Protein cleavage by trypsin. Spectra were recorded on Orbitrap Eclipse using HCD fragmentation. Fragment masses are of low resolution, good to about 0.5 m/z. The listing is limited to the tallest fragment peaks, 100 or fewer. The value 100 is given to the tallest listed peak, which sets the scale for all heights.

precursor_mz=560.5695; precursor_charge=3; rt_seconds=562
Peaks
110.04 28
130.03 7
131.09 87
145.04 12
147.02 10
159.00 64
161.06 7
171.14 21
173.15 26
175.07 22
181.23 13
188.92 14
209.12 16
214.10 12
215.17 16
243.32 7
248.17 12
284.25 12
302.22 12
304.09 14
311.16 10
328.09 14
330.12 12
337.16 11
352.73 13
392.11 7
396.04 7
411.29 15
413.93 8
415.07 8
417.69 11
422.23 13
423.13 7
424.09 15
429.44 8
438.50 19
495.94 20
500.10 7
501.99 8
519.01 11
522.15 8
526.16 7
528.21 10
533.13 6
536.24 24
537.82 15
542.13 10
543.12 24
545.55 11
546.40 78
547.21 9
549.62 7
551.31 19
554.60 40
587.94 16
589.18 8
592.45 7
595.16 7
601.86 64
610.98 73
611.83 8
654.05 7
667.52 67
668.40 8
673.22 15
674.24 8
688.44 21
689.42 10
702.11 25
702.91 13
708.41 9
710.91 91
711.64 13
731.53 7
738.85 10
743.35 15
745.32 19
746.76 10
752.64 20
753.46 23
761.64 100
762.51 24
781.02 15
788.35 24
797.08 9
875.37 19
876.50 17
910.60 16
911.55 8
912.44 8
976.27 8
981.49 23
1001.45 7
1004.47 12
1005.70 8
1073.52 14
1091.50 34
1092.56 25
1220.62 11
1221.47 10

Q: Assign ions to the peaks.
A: {"175.07": "y1", "422.23": "y3", "536.24": "y4", "673.22": "y5", "788.35": "y6", "875.37": "y7", "1004.47": "y8", "1091.50": "y9", "546.40": "y9++", "1220.62": "y10", "610.98": "y10++", "667.52": "y11++", "710.91": "y12++", "761.64": "y13++", "797.08": "y14++", "159.00": "b2", "753.46": "b14++", "601.86": "y10-H2O++", "131.09": "a2", "554.60": "prec-H2O+++", "110.04": "immonium H", "674.24": "y5 isotope", "1092.56": "y9 isotope", "1221.47": "y10 isotope"}

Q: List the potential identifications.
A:
  SATSLESESDHNSC(+57.02)R (0.99)

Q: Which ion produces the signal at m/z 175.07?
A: The peak at m/z 175.07 belongs to y1, i.e. the last residue (R), charge 1+.